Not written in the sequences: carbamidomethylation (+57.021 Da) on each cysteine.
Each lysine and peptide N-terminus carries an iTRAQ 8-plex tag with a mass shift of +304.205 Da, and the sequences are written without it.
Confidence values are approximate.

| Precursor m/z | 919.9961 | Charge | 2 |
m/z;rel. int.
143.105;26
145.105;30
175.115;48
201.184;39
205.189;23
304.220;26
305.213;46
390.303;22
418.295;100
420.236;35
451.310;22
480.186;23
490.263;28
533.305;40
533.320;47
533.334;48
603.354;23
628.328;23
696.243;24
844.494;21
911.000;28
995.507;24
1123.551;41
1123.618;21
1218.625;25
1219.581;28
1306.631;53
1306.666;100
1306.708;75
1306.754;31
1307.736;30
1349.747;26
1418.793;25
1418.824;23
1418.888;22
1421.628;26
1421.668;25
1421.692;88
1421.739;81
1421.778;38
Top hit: IDGSGNFQILLSDR (prob. 90%)
PTMs: only the fixed ones | Share of listed intensity explained: 41% | Backbone bonds with an ion: 6 of 13 | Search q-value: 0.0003 | Protein: von Willebrand factor (VWF, A0ABI7ZWC1) | Observed mass: 1837.978 Da | Order not fixed by the main ion series: G3-F7, L11-R14
Ion assignments: b1 = 418.295; y12 = 1306.666; y13 = 1421.692; b2 = 533.320; cleaved tag = 305.213; b8 = 1123.551; parent-18^2 = 911.000; y4 = 490.263; b10 = 1349.747; b9-18 = 1218.625; b7 = 995.507; y5 = 603.354; a1 = 390.303; y7 = 844.494

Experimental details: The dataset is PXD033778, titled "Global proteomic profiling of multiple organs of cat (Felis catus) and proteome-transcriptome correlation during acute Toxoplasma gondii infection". The origin of the sample is Felis catus. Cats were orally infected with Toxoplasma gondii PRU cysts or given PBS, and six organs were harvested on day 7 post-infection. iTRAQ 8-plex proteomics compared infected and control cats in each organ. Recorded for this sample: time: 7 days post-infection. The digestion used trypsin. Analysis was carried out on TripleTOF 5600.